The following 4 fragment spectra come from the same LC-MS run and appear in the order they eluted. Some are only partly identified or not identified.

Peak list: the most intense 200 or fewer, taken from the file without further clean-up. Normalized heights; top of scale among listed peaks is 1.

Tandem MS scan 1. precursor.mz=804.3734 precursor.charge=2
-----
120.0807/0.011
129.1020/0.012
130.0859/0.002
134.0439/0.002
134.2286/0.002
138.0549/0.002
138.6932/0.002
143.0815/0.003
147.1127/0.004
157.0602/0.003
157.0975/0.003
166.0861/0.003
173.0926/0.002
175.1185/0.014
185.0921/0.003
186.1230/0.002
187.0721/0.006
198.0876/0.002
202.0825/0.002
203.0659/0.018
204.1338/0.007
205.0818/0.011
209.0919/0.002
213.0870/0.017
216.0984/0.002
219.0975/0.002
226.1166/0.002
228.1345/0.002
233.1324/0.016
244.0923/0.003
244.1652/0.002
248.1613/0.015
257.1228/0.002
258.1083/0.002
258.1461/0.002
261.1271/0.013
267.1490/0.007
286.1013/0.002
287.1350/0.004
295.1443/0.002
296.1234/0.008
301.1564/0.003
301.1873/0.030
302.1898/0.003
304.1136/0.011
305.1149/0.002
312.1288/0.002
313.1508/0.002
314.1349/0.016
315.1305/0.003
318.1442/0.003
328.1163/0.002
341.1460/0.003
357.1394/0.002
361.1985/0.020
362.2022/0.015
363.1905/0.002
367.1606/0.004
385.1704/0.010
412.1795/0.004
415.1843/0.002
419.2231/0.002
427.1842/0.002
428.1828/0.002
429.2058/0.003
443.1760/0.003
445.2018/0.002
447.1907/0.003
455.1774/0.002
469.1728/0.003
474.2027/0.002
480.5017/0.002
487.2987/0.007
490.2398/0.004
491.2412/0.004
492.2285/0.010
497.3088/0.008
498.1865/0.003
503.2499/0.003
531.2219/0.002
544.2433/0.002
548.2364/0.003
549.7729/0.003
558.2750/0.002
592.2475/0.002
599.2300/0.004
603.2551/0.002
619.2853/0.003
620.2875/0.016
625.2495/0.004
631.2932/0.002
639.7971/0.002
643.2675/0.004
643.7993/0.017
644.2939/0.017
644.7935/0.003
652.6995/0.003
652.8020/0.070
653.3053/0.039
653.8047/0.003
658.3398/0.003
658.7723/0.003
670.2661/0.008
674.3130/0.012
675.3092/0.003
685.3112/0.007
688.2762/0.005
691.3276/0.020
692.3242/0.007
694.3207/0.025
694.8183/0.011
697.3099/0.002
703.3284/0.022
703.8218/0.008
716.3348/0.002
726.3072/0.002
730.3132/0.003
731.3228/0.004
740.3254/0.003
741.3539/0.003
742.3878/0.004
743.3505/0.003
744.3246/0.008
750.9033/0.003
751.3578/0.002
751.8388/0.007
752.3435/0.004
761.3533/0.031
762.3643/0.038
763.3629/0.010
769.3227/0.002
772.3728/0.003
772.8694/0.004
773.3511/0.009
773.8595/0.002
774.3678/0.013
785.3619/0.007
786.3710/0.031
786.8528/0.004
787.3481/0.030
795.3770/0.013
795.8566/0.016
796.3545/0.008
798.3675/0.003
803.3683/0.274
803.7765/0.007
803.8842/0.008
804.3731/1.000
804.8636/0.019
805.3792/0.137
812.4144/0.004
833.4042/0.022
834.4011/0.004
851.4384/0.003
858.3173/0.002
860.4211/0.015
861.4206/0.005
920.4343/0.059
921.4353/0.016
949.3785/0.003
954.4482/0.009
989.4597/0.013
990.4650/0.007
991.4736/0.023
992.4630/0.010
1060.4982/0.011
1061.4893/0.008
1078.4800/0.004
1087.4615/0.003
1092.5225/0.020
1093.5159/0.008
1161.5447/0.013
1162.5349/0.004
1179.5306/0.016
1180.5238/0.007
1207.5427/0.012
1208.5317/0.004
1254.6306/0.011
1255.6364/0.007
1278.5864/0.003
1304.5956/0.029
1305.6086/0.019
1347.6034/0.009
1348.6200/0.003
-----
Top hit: unassigned
Precursor neutral mass: 1606.732 Da

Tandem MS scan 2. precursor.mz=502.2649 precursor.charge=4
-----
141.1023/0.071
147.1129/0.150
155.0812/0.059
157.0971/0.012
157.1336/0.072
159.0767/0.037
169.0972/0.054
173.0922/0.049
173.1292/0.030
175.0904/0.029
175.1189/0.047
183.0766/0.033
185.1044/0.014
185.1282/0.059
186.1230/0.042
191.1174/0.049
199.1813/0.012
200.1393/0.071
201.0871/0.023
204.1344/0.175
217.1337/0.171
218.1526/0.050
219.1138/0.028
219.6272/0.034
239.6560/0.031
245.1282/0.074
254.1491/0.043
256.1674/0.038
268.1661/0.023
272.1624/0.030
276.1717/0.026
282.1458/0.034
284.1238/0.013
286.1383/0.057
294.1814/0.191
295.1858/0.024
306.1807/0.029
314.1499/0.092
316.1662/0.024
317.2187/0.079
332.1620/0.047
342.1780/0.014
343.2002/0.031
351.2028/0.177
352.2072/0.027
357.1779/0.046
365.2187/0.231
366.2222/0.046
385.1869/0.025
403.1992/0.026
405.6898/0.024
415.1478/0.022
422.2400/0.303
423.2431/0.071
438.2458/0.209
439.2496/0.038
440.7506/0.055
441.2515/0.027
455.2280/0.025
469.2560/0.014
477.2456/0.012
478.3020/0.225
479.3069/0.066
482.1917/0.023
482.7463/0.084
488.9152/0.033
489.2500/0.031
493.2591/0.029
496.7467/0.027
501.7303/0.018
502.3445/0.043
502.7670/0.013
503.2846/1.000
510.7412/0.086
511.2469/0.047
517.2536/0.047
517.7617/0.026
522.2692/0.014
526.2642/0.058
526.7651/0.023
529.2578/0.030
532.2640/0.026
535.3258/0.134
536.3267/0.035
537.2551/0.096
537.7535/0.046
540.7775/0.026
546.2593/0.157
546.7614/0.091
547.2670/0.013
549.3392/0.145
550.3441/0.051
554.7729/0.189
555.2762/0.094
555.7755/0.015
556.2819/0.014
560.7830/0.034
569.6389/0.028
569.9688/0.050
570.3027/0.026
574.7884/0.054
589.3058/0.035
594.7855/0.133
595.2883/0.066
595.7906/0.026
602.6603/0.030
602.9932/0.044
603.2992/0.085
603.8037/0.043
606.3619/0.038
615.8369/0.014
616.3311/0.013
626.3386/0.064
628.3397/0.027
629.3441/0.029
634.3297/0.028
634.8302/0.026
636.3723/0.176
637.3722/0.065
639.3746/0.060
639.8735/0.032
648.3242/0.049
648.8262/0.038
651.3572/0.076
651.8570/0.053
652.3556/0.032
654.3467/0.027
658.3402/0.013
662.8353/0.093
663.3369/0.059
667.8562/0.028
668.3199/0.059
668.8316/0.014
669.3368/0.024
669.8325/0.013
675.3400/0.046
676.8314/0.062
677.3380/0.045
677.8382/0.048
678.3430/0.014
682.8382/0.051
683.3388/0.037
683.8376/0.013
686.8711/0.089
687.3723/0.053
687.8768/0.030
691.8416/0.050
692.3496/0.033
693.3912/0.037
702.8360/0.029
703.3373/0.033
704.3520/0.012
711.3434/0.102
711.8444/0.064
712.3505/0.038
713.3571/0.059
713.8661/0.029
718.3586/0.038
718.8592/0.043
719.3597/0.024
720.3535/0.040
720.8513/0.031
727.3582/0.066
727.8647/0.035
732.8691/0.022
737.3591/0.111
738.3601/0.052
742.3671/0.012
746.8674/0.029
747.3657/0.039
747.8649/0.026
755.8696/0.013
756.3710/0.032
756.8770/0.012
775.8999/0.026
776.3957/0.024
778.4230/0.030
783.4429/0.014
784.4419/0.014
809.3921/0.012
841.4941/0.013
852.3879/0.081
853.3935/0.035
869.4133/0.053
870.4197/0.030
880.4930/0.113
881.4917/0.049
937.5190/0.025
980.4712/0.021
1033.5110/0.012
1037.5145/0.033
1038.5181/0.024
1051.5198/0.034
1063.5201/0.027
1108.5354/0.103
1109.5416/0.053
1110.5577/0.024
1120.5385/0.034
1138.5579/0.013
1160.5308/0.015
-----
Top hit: EAVRPSDDK[Carbamidomethyl]APFSALAFK (prob. 70%)
Precursor neutral mass: 2005.030 Da
Explained peaks:
147.1129  y1
173.0922  a2
183.0766  b2-H2O
201.0871  b2
219.6272  b4-H2O++
239.6560  y4++
256.1674  int ALA
272.1624  a3
276.1717  y2-H2O
282.1458  b3-H2O
294.1814  y2
295.1858  y2 iso1
314.1499  int PFS-H2O
316.1662  int APF
332.1620  int PFS
343.2002  int SALA
365.2187  y3
366.2222  y3 iso1
403.1992  int APFS
415.1478  int PSDD
438.2458  b4-H2O
439.2496  b4-H2O iso1
440.7506  y8++
441.2515  y8++ iso1
478.3020  y4
479.3069  y4 iso1
549.3392  y5
550.3441  y5 iso1
554.7729  b10-H2O++
555.2762  b10-H2O++ iso1
555.7755  b10-H2O++ iso2
556.2819  b10-H2O++ iso3
569.6389  y15+++
569.9688  y15+++ iso1
570.3027  y15+++ iso2
602.6603  y16+++
602.9932  y16+++ iso1
603.2992  b11-H2O++
603.8037  b11-H2O++ iso1
626.3386  y11++
636.3723  y6
637.3722  y6 iso1
675.3400  y12-NH3++
676.8314  b12-H2O++
677.3380  b12-H2O++ iso1
677.8382  b12-H2O++ iso2
678.3430  b12-H2O++ iso3
718.3586  y13-H2O++
718.8592  y13-NH3++
719.3597  y13-NH3++ iso1
720.3535  b13-H2O++
720.8513  b13-H2O++ iso1
737.3591  b7-H2O
738.3601  b7-H2O iso1
755.8696  b14-H2O++
775.8999  y14++
776.3957  y14++ iso1
783.4429  y7
784.4419  y7 iso1
852.3879  b8-H2O
853.3935  b8-H2O iso1
880.4930  y8
881.4917  y8 iso1
1108.5354  b10-H2O
1109.5416  b10-H2O iso1

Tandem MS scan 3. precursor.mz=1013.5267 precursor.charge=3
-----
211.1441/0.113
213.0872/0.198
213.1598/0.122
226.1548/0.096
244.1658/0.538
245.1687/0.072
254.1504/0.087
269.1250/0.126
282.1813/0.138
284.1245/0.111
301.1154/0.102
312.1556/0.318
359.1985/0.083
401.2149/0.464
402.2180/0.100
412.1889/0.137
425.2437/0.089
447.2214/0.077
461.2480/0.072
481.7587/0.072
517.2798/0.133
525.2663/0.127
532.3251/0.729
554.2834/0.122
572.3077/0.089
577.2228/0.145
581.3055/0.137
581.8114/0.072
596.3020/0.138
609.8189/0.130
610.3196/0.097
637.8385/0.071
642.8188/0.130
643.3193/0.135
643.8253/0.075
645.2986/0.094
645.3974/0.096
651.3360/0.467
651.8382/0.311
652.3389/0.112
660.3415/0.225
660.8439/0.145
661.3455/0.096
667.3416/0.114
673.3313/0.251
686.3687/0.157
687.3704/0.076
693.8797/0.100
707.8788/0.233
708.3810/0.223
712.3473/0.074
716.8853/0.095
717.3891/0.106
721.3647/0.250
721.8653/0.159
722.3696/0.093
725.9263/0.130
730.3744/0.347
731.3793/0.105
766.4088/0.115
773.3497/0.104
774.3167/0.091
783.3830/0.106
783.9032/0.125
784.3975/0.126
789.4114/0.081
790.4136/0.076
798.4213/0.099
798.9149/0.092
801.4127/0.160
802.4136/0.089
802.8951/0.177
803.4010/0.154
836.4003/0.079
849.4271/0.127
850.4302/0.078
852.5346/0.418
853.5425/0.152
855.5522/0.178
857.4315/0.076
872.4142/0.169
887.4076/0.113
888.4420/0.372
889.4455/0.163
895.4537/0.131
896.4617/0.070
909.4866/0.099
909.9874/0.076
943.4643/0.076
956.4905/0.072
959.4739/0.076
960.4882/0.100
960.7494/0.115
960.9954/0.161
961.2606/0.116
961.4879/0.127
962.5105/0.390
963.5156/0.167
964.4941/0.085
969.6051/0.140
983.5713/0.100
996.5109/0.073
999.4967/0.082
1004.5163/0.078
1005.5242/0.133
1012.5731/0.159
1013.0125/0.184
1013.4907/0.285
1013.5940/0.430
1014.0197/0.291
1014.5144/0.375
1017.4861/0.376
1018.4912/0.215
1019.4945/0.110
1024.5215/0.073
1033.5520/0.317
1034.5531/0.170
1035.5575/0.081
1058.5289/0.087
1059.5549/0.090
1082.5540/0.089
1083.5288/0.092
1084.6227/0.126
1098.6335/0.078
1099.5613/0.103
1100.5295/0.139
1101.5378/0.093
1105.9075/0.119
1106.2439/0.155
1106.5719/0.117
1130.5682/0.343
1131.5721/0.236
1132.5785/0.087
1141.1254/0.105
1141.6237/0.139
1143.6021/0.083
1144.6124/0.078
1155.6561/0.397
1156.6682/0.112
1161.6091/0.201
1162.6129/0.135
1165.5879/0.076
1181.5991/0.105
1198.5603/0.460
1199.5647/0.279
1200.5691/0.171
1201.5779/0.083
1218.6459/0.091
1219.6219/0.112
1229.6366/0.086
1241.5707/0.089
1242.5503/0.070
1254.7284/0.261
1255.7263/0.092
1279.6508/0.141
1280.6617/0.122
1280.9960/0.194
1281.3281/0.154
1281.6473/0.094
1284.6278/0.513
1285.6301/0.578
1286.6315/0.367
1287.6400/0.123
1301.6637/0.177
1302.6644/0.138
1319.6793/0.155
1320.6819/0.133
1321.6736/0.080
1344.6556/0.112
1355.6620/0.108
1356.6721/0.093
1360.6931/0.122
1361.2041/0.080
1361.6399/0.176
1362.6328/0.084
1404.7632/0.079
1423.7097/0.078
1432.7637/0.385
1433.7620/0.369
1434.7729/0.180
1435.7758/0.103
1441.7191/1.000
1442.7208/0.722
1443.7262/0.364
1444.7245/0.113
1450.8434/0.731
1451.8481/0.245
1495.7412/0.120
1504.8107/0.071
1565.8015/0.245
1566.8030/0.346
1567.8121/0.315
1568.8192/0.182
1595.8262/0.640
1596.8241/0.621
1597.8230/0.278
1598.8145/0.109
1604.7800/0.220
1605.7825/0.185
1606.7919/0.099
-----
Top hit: RLGPFDYLAQGTLYPDVIESAGTNVDPK via the M+2 peak (prob. 90%)
Molecular formula: C137H210N34O44; Precursor neutral mass: 3037.558 Da (M+2 peak)
Explained peaks:
213.0872  int PD
213.1598  int VI
226.1548  y2-H2O
244.1658  y2
245.1687  y2 iso1
312.1556  int PDV
425.2437  int PDVI
481.7587  b8++
517.2798  b9++
554.2834  int PDVIE
572.3077  y5
581.3055  b10++
581.8114  b10++ iso1
609.8189  b11++
610.3196  b11++ iso1
651.3360  b12-H2O++
651.8382  b12-H2O++ iso1
652.3389  b12-H2O++ iso2
660.3415  b12++
660.8439  b12++ iso1
661.3455  b12++ iso2
686.3687  b6
687.3704  b6 iso1
707.8788  b13-H2O++
708.3810  b13-H2O++ iso1
716.8853  b13++
717.3891  b13++ iso1
721.3647  y14++
721.8653  y14++ iso1
722.3696  y14++ iso2
730.3744  y7
731.3793  y7 iso1
789.4114  b14-H2O++
798.4213  b14++
801.4127  y8
802.4136  y8 iso1
802.8951  y15++
803.4010  y15++ iso1
849.4271  b7
850.4302  b7 iso1
888.4420  y9
889.4455  y9 iso1
895.4537  b16-H2O++
962.5105  b8
963.5156  b8 iso1
1017.4861  y10
1018.4912  y10 iso1
1019.4945  y10 iso2
1033.5520  b9
1034.5531  b9 iso1
1035.5575  b9 iso2
1130.5682  y11
1131.5721  y11 iso1
1132.5785  y11 iso2
1143.6021  b10-H2O
1144.6124  b10-H2O iso1
1161.6091  b10
1162.6129  b10 iso1
1229.6366  y12
1301.6637  b12-H2O
1302.6644  b12-H2O iso1
1319.6793  b12
1320.6819  b12 iso1
1344.6556  y13
1355.6620  y25++
1404.7632  a13
1423.7097  y14-H2O
1432.7637  b13
1433.7620  b13 iso1
1434.7729  b13 iso2
1435.7758  b13 iso3
1441.7191  y14
1442.7208  y14 iso1
1443.7262  y14 iso2
1444.7245  y14 iso3
1595.8262  b14
1596.8241  b14 iso1
1597.8230  b14 iso2
1598.8145  b14 iso3
1604.7800  y15
1605.7825  y15 iso1
1606.7919  y15 iso2

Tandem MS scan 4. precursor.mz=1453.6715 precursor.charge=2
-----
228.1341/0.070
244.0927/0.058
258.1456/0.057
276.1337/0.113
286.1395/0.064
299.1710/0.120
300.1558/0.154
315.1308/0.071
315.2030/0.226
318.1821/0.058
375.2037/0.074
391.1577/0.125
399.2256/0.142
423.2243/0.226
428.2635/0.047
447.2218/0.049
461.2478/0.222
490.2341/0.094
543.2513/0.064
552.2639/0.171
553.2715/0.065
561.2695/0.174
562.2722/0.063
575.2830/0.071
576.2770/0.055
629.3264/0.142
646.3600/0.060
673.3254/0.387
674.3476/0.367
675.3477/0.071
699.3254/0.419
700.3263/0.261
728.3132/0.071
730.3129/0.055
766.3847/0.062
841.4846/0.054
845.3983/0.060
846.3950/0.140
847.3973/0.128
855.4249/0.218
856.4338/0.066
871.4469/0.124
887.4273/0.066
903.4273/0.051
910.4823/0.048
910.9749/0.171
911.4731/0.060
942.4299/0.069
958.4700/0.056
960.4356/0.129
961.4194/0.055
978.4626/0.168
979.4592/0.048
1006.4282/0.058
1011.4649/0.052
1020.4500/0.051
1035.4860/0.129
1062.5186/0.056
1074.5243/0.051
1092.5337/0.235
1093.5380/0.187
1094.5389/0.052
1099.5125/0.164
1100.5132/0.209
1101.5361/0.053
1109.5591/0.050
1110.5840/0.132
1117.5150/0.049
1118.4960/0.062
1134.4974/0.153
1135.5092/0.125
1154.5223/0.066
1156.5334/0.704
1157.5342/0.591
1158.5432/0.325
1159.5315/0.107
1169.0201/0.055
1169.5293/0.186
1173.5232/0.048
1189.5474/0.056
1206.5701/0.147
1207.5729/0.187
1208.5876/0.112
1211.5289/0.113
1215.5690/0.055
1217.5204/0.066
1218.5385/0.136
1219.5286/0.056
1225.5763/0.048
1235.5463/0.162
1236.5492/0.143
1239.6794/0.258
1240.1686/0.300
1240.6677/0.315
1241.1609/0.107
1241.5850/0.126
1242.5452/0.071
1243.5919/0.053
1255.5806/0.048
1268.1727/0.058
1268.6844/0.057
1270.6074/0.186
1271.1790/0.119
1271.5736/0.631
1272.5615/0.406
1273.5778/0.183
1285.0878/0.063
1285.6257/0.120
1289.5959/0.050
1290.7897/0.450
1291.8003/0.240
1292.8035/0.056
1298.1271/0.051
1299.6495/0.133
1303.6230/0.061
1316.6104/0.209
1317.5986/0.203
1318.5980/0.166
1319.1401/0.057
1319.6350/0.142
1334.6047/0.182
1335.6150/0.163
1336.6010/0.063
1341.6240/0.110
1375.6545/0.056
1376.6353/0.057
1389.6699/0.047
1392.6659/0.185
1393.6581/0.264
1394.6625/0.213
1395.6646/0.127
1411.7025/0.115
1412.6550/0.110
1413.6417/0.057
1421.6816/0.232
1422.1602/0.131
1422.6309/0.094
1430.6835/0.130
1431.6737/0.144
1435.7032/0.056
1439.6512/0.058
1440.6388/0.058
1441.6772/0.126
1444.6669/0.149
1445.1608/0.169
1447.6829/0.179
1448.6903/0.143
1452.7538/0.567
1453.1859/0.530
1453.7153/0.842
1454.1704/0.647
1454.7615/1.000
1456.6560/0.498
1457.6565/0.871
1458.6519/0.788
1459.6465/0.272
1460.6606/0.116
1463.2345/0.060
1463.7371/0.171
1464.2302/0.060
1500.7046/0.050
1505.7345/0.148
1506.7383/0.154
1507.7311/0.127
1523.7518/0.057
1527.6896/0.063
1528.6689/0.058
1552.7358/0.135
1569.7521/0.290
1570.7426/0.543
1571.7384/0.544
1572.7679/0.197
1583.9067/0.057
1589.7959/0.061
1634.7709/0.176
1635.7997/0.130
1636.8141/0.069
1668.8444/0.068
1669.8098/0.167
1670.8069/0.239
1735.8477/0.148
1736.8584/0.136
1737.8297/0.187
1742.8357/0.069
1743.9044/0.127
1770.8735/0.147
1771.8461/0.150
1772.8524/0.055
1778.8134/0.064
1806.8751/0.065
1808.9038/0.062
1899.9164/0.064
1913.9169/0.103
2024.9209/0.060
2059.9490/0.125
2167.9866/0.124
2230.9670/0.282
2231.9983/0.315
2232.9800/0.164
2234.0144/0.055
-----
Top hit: VFQDALGDC[Carbamidomethyl]QTVIWN[Deamidated]GPM[Oxidation]GVFEFEK via the M+2 peak (prob. 90%)
Molecular formula: C131H190N30O41S2; Precursor neutral mass: 2905.328 Da (M+2 peak)
Explained peaks:
258.1456  y2-H2O
286.1395  int LGD
300.1558  int DAL
315.1308  int QDA
375.2037  b3
423.2243  y3
490.2341  b4
543.2513  b5-H2O
552.2639  y4
553.2715  y4 iso1
561.2695  b5
562.2722  b5 iso1
646.3600  a6
674.3476  b6
675.3477  b6 iso1
699.3254  y5
700.3263  y5 iso1
846.3950  b8
847.3973  b8 iso1
855.4249  y7
856.4338  y7 iso1
1006.4282  b9
1092.5337  y10-CH4SO
1093.5380  y10-CH4SO iso1
1094.5389  y10-CH4SO iso2
1099.5125  y9
1100.5132  y9 iso1
1134.4974  b10
1135.5092  b10 iso1
1156.5334  y10
1157.5342  y10 iso1
1158.5432  y10 iso2
1217.5204  b11-H2O
1235.5463  b11
1236.5492  b11 iso1
1271.5736  y11
1316.6104  b12-H2O
1334.6047  b12
1335.6150  b12 iso1
1430.6835  b13-NH3
1439.6512  y12-H2O
1440.6388  y12-NH3
1447.6829  b13
1448.6903  b13 iso1
1457.6565  y12
1458.6519  y12 iso1
1459.6465  y12 iso2
1460.6606  y12 iso3
1552.7358  y13-H2O
1570.7426  y13
1571.7384  y13 iso1
1669.8098  y14
1670.8069  y14 iso1
1770.8735  y15
2230.9670  y19

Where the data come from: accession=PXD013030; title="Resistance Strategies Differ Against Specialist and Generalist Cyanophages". Recorded for this sample: organism: Synechococcus; treatment: cyanophage infection. Digestion was done with trypsin. Which instrument and fragmentation? Q Exactive and HCD.